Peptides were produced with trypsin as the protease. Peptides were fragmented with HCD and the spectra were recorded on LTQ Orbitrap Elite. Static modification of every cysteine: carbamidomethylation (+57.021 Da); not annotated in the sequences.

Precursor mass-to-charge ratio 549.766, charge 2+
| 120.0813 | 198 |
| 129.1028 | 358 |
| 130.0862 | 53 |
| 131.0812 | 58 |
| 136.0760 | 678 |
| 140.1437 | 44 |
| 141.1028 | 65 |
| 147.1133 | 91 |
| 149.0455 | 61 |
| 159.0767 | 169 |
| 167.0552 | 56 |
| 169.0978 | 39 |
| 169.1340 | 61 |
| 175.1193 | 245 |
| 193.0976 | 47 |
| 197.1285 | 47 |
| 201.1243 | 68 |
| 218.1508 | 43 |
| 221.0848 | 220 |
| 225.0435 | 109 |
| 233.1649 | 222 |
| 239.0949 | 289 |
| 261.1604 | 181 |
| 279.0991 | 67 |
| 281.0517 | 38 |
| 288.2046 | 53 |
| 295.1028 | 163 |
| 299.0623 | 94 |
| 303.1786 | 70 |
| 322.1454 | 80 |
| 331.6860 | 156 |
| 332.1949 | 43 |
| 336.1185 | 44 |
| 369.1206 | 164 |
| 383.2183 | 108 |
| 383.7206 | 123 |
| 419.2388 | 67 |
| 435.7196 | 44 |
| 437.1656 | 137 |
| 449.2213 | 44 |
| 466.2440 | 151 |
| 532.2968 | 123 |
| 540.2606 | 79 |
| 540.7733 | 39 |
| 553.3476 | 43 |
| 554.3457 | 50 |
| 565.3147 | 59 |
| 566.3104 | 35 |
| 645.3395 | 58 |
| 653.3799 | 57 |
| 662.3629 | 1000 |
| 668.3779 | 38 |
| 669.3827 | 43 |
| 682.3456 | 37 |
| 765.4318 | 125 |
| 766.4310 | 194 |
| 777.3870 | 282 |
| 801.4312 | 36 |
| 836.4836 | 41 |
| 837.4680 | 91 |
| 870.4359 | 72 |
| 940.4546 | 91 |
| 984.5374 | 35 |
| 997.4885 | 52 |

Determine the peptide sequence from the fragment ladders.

Taking the precursor at m/z 549.766 with its charge of 2+, we get a neutral mass of 1097.517 Da.

y fragments, read from the C-terminus, starting with one water and one proton (19.018):
y1 175.1193: +156.1015 = R
y ion 303.1786: +128.0593 = a gap that may be Q, or A + G (this step gives no order)
y ion 466.2440: +163.0654 = Y
y ion 565.3147: +99.0707 = V
y ion 662.3629: +97.0482 = P
y ion 777.3870: +115.0241 = D
y ion 940.4546: +163.0676 = Y
y ion 997.4885: +57.0339 = G
Between the last y ion and the whole peptide (MH+): 101.04 = T

Beginning at a proton (1.007), read the b ions from the N-terminus:
b2 159.0767: +158.0694 = a gap that may be A + S, or G + T (this step gives no order)
b3 322.1454: +163.0687 = Y
b4 437.1656: +115.0202 = D

Reading, N- to C-terminus: TGYDPVY<gap 128.0593>R (unresolved stretches are given as masses).

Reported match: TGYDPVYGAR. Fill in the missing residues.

128.0593: GA, 128.059 by calculation
Whole peptide: calculated 1097.514 Da, measured 1097.517.

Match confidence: very high
Explained peaks: 131.0812 is a2, 136.0760 is Imm-Y, 159.0767 is b2, 169.1340 is PV-28 internal, 175.1193 is y1, 197.1285 is PV internal, 279.0991 is YD internal, 303.1786 is y3, 322.1454 is b3, 331.6860 is y6^2, 336.1185 is GYD internal, 437.1656 is b4, 449.2213 is y4-17, 466.2440 is y4, 565.3147 is y5, 645.3395 is y6-17, 662.3629 is y6, 777.3870 is y7, 940.4546 is y8, 997.4885 is y9